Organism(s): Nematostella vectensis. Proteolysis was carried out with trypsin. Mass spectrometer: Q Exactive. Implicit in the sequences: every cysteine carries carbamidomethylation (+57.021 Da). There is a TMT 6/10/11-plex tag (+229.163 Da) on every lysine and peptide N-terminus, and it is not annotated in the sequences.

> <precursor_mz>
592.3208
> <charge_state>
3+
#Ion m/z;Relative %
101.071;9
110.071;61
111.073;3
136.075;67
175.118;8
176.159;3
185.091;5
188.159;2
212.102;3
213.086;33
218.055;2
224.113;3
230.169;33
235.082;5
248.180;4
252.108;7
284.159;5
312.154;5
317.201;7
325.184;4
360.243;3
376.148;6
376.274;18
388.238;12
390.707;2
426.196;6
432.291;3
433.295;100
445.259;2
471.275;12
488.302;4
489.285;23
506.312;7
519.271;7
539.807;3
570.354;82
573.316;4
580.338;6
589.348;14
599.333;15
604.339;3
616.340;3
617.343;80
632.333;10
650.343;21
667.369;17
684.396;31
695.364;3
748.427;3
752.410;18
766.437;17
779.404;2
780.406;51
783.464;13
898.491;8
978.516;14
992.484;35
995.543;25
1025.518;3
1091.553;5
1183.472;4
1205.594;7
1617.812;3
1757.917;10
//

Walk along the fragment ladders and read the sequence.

Neutral mass 1773.941 Da (precursor m/z 592.3208, 3+).

y ladder, read from the C-terminal end, beginning with water plus a proton (19.018):
y1 376.274: +357.256 = K(+229.16)
y2 433.295: +57.021 = G
y3 570.354: +137.059 = H
y4 684.396: +114.042 = N
y5 783.464: +99.068 = V
y6 898.491: +115.027 = D
y7 995.543: +97.052 = P
Beyond the last y ion, up to the whole peptide (MH+): 779.40 = a gap, not read here

The b ions, taken from the N-terminus, build up from a proton (1.007):
b1 317.201: +316.194 = S with the terminal +229.16
b2 388.238: +71.037 = A
b3 489.285: +101.047 = T
b4 617.343: +128.058 = Q
b5 780.406: +163.063 = Y
b7 992.484: +212.078 = maybe D + P; order not shown
b8 1091.553: +99.069 = V
b9 1205.594: +114.041 = N
Delta (MH+ - H2O - last b): 551.34 = a gap, not read here

The matched peptide is SATQYPDVNHGK, calculated mass 1773.942 Da.

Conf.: 99%
Explained peaks: y2 (433.295) | y3 (570.354) | b4 (617.343) | immonium Y (136.075) | immonium H (110.071) | b5 (780.406) | b7 (992.484) | whole tag (230.169) | internal PD (213.086) | y4 (684.396) | y7 (995.543) | b3 (489.285) | a5 (752.410) | y1 (376.274) | y4-17 (667.369) | y5-17 (766.437) | b4-18 (599.333) | a4 (589.348) | y7-17 (978.516) | y5 (783.464) | b3-18 (471.275) | b2 (388.238) | immonium Q (101.071) | y6 (898.491) | b9 (1205.594) | internal NH (252.108) | b1 (317.201) | internal PDVN (426.196) | internal YPD (376.148) | internal PDV (312.154) | b8 (1091.553) | internal PD-28 (185.091) | immonium H M+1 (111.073) | a2 (360.243) | internal NH-28 (224.113)